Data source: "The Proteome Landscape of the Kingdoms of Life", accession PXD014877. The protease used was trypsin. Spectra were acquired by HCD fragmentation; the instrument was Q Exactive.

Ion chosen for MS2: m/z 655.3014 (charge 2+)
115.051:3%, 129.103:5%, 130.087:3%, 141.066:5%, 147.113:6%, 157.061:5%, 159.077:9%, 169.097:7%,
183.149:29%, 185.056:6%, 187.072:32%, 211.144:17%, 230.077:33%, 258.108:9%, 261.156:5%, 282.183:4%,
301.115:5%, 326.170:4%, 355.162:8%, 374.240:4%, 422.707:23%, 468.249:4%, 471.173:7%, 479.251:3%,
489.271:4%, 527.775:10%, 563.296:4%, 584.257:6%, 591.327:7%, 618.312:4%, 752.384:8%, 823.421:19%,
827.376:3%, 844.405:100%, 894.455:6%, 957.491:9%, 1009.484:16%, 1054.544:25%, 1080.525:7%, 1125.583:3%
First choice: DNAN[Deamidated]AATEEFVK
P(correct): 99%
Chemical formula: C55H84N14O23; Monoisotopic mass: 1308.5834 Da; Precursor error: +3.7 ppm; Share of listed intensity explained: 25%; Bonds covered: 6 of 11; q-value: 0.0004; Protein: Fructose-bisphosphate aldolase C (ALDOC, P53449); Neutral mass: 1308.588 Da; Order not shown by the fragments: D1-N2, T7-V11
Annotation:
115.051:3% (unassigned), 129.103:5% (y1-H2O), 130.087:3% (y1-NH3), 141.066:5% (unassigned), 147.113:6% (y1), 157.061:5% (unassigned), 159.077:9% (unassigned), 169.097:7% (unassigned),
183.149:29% (unassigned), 185.056:6% (unassigned), 187.072:32% (unassigned), 211.144:17% (unassigned), 230.077:33% (b2), 258.108:9% (internal-AN[Deamidated]A), 261.156:5% (unassigned), 282.183:4% (unassigned),
301.115:5% (b3), 326.170:4% (unassigned), 355.162:8% (unassigned), 374.240:4% (unassigned), 422.707:23% (unassigned), 468.249:4% (unassigned), 471.173:7% (unassigned), 479.251:3% (unassigned),
489.271:4% (unassigned), 527.775:10% (unassigned), 563.296:4% (unassigned), 584.257:6% (unassigned), 591.327:7% (unassigned), 618.312:4% (unassigned), 752.384:8% (y6), 823.421:19% (y7),
827.376:3% (unassigned), 844.405:100% (unassigned), 894.455:6% (y8), 957.491:9% (unassigned), 1009.484:16% (y9), 1054.544:25% (unassigned), 1080.525:7% (y10), 1125.583:3% (unassigned)